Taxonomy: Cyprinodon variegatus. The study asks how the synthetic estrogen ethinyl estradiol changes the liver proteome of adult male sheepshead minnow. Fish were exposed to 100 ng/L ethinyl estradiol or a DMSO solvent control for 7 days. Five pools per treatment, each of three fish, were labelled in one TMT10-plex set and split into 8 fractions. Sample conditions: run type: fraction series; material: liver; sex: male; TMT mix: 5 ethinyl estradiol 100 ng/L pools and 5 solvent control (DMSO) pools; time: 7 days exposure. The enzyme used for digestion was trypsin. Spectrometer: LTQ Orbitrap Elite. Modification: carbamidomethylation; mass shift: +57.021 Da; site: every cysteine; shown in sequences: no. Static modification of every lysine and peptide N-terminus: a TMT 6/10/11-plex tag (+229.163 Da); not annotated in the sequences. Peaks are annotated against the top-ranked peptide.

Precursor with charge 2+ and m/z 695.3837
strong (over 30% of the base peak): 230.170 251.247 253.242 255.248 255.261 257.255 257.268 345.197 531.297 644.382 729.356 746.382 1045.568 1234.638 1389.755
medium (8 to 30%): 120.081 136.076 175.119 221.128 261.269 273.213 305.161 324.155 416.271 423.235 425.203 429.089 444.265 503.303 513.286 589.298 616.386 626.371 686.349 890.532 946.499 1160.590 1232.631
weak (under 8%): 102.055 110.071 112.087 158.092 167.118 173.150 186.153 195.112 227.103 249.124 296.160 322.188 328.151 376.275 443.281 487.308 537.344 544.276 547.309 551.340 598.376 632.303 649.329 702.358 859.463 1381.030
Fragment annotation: 102.055: imm. E; 112.087: imm. R-NH3; 120.081: imm. F; 158.092: y1-NH3; 175.119: y1; 230.170: intact tag; 305.161: y2-NH3; 322.188: y2; 324.155: internal-PPE; 328.151: internal-PET; 345.197: b1; 416.271: a2; 423.235: y3; 425.203: internal-PPET; 444.265: b2; 503.303: a3; 513.286: b3-H2O; 531.297: b3; 616.386: a4; 626.371: b4-H2O; 632.303: y5-NH3; 644.382: b4; 649.329: y5; 729.356: y6-NH3; 746.382: y6; 859.463: y7; 946.499: y8; 1045.568: y9; 1389.755: prec
Best candidate: DVSIPPETFR
Confidence: secure
Mass error: +1.9 ppm
Matched intensity: 50%
Backbone bonds with an ion: 8 of 9
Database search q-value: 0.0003
Protein match: Reticulon (A0A3Q2D1H2)
Precursor neutral mass: 1388.753 Da
Order not shown by the fragments: P6-E7